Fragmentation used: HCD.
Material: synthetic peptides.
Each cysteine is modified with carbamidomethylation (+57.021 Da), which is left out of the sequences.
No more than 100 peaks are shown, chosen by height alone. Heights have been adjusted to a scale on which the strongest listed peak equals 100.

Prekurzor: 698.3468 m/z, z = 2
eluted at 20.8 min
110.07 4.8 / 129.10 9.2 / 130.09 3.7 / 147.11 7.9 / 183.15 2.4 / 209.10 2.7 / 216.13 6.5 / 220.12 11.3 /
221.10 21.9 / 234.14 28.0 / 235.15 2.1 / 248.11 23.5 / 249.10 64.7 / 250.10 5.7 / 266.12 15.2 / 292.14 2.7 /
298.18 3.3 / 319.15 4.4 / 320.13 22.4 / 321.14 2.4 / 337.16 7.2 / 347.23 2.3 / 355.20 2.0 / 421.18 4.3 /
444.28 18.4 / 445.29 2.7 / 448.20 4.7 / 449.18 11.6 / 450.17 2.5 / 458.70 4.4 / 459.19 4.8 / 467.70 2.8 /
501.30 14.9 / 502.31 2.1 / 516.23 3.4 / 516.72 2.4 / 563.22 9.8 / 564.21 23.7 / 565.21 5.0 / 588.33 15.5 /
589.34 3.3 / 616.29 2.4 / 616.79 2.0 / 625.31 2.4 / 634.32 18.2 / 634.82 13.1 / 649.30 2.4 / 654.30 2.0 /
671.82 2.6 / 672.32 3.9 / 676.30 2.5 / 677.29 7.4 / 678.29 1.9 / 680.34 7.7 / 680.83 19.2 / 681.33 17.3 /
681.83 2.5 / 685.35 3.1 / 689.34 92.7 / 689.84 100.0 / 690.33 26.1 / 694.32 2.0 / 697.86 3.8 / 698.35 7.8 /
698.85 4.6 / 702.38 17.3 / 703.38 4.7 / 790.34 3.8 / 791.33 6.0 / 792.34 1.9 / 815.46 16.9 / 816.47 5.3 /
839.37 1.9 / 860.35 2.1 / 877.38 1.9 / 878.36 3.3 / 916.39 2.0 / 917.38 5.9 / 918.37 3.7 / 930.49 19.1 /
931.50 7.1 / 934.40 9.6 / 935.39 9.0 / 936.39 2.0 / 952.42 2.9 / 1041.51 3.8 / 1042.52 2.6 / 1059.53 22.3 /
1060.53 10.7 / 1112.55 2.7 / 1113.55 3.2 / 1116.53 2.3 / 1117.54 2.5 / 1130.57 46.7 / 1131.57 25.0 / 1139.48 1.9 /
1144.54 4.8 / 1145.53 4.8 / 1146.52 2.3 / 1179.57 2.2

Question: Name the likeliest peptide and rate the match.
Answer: QHAEDLNSGPLSK 99%

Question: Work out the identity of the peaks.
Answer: imm(H) = 110.07, y1-H2O = 129.10, y1-NH3 = 130.09, y1 = 147.11, internal-HA = 209.10, y2-H2O = 216.13, y2 = 234.14, y2 isotope = 235.15, b2-H2O = 248.11, b2-NH3 = 249.10, b2-NH3 isotope = 250.10, b2 = 266.12, internal-PLS = 298.18, b3-H2O = 319.15, b3-NH3 = 320.13, b3-NH3 isotope = 321.14, b3 = 337.16, y3 = 347.23, internal-SGPL = 355.20, y4 = 444.28, y4 isotope = 445.29, b8++ = 448.20, b4-NH3 = 449.18, b9-H2O++ = 467.70, y5 = 501.30, y5 isotope = 502.31, b10-H2O++ = 516.23, b10-NH3++ = 516.72, b5-H2O = 563.22, b5-NH3 = 564.21, b5-NH3 isotope = 565.21, y6 = 588.33, y6 isotope = 589.34, b12-H2O++ = 616.29, b12-H2O++ isotope = 616.79, y12-H2O++ = 625.31, y12++ = 634.32, y12++ isotope = 634.82, b6-H2O = 676.30, b6-NH3 = 677.29, b6-NH3 isotope = 678.29, y7-NH3 = 685.35, parent-H2O++ = 689.34, parent-NH3++ = 689.84, b6 = 694.32, parent++ = 698.35, parent++ isotope = 698.85, y7 = 702.38, y7 isotope = 703.38, b7-H2O = 790.34, b7-NH3 = 791.33, b7-NH3 isotope = 792.34, y8 = 815.46, y8 isotope = 816.47, b8-H2O = 877.38, b8-NH3 = 878.36, y9 = 930.49, y9 isotope = 931.50, b9-H2O = 934.40, b9-NH3 = 935.39, b9 = 952.42, y10 = 1059.53, y10 isotope = 1060.53, y11-H2O = 1112.55, y11-NH3 = 1113.55, y11 = 1130.57, y11 isotope = 1131.57, b11-H2O = 1144.54, b11-NH3 = 1145.53

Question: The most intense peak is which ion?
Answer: At m/z 689.84: parent-NH3++, corresponding to the whole peptide after loss of ammonia.